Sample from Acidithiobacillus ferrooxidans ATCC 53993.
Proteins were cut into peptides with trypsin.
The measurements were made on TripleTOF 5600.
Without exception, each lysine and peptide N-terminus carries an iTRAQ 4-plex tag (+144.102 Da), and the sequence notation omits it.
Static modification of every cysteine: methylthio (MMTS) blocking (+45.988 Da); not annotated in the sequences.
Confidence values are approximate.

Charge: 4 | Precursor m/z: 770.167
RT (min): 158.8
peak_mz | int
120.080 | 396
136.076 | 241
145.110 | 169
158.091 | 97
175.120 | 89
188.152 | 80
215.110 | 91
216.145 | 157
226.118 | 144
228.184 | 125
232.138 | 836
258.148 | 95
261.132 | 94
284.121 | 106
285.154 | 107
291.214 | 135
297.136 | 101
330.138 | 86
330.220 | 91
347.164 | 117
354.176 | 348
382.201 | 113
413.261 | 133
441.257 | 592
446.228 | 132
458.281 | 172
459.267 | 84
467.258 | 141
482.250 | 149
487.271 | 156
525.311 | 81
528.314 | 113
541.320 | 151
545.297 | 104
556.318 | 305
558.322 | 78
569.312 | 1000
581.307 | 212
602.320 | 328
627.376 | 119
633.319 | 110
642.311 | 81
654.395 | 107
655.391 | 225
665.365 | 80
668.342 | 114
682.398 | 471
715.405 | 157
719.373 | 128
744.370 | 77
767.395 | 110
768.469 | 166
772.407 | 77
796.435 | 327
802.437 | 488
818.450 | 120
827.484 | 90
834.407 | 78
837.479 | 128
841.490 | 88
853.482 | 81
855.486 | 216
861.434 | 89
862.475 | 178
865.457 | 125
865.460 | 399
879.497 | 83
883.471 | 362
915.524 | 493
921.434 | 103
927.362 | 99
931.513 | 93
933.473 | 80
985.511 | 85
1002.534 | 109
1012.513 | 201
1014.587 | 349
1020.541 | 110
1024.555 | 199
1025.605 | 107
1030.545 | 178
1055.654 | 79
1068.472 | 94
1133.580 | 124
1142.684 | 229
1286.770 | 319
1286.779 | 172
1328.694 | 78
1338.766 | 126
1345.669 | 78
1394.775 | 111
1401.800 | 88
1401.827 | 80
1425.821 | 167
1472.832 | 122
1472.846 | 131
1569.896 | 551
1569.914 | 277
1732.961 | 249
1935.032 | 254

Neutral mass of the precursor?
3076.639 Da, found by subtracting 1.00728 from the m/z and multiplying the difference by 4.

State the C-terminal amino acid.
Arginine, R.

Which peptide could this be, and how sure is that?
* APQQLNSFLSDYPADKVLSLGVVDGR, 99%

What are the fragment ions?
y1 175.12; y2 232.14; y3 347.16; y4 446.23; y5 545.30; y6 602.32; y7 715.41; y8 802.44; y9 915.52; y10 1014.59; y11 1286.78; y12 1401.83; y13 1472.85; y14 1569.91; y15 1732.96; y17 1935.03; y18(2+) 1024.56; b1 216.15; b3 441.26; b4 569.31; b5 682.40; b6 796.44; b7 883.47; b8 1030.55; b11 1345.67; y1-17 158.09; y2-17 215.11; y3-17 330.14; b5-17 665.37; b7-18 865.46; b8-18 1012.51; a1 188.15; a3 413.26; a4 541.32; PQ internal 226.12; PAD internal 284.12; PQQ internal 354.18; ADK internal 459.27; PQQL internal 467.26; PADK internal 556.32; PADKVL internal 768.47; imm(F) 120.08; imm(Y) 136.08; whole tag 145.11

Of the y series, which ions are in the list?
y1, y2, y3, y4, y5, y6, y7, y8, y9, y10, y11, y12, y13, y14, y15, y17 and y18.